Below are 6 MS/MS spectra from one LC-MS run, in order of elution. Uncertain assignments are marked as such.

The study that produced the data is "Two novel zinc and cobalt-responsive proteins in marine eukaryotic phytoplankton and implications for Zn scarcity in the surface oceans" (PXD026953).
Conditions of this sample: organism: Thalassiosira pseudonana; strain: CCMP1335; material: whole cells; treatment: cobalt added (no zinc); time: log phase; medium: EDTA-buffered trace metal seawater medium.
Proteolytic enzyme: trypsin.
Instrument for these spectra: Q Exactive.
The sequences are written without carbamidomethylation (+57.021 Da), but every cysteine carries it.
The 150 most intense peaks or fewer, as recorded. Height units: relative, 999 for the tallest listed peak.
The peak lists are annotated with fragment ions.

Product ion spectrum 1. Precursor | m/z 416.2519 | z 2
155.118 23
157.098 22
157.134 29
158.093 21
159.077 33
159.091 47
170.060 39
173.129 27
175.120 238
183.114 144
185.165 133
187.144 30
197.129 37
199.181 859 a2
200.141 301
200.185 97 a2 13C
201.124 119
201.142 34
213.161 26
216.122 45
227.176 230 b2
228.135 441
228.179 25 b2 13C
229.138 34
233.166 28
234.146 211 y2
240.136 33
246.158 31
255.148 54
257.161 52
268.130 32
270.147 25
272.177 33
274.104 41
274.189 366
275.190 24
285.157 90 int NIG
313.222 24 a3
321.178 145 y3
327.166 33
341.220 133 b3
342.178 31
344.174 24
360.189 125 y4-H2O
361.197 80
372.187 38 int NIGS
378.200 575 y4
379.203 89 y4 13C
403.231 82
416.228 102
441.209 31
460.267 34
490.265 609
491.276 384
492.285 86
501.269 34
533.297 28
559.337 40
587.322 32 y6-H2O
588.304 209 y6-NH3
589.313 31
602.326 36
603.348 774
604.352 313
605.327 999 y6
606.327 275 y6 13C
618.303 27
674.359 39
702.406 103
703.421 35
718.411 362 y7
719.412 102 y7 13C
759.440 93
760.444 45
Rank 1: LLNIGSSK
How sure: near certain, 99%
Theoretical neutral mass: 830.4862 Da
Explained intensity: 45%
Looks chimeric with: AGVLSEVR (2+), giving y1 (175.12), b3 (228.14), y2 (274.19), y3 (403.23), y4 (490.27), y5 (603.35), y7 (759.44)

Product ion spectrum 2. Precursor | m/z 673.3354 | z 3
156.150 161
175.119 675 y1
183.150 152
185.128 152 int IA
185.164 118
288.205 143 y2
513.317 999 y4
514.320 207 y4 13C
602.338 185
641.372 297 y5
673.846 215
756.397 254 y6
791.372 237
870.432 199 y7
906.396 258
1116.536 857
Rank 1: TAM[Oxidation]VTSIALDENDQPQIR
How sure: very likely, 90%
Theoretical neutral mass: 2016.9786 Da
Explained intensity: 57%

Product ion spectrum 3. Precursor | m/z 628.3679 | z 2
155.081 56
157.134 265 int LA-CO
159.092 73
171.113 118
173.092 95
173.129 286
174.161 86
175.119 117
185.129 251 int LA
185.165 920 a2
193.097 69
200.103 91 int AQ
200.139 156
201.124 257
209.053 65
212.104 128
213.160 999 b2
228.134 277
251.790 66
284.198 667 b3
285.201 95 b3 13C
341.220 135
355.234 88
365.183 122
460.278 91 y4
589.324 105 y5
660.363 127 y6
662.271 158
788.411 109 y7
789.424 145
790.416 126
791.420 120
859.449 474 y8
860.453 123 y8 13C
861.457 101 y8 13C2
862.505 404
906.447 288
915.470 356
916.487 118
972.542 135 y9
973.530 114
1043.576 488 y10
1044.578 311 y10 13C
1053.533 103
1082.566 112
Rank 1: VLALAQAEAIEK
How sure: near certain, 98%
Theoretical neutral mass: 1254.7184 Da
Explained intensity: 56%

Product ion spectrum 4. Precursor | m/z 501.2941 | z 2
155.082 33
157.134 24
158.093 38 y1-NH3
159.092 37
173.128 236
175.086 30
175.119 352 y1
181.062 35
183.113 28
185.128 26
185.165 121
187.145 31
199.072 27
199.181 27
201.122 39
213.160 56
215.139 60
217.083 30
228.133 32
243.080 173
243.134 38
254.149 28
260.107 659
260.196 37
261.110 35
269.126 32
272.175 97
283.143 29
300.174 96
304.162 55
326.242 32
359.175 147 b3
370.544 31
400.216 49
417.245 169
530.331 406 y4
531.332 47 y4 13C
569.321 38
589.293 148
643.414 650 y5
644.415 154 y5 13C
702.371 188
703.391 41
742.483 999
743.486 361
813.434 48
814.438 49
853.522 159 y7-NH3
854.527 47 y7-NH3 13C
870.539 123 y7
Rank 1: MNLIELLR
How sure: toss-up, 45%

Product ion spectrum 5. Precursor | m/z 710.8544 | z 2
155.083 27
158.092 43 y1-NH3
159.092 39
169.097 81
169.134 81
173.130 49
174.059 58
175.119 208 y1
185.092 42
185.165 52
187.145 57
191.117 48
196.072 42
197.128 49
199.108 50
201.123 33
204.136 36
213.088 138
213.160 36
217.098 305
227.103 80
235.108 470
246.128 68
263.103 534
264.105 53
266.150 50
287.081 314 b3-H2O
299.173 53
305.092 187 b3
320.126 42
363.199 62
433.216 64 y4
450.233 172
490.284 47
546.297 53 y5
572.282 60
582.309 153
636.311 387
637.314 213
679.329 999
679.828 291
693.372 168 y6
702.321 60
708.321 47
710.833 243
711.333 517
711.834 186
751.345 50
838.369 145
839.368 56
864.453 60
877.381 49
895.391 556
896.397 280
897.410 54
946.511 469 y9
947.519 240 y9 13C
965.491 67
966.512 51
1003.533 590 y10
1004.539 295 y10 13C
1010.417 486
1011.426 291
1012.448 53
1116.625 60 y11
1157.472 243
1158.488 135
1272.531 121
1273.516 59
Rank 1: GSCLGPGVFLGSNR
How sure: near certain, 98%
Theoretical neutral mass: 1419.6929 Da
Explained intensity: 23%

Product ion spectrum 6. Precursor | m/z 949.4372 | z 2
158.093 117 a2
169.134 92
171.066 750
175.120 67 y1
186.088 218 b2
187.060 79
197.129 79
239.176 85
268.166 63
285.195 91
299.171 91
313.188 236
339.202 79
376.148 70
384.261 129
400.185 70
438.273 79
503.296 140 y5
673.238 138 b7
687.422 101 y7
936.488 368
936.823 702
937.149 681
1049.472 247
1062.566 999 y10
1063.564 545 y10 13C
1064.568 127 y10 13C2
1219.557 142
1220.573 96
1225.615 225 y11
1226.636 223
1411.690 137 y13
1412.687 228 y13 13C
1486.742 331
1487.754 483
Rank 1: NAADDGEYPYDAIGSALR
How sure: very likely, 90%
Theoretical neutral mass: 1896.8490 Da
Explained intensity: 37%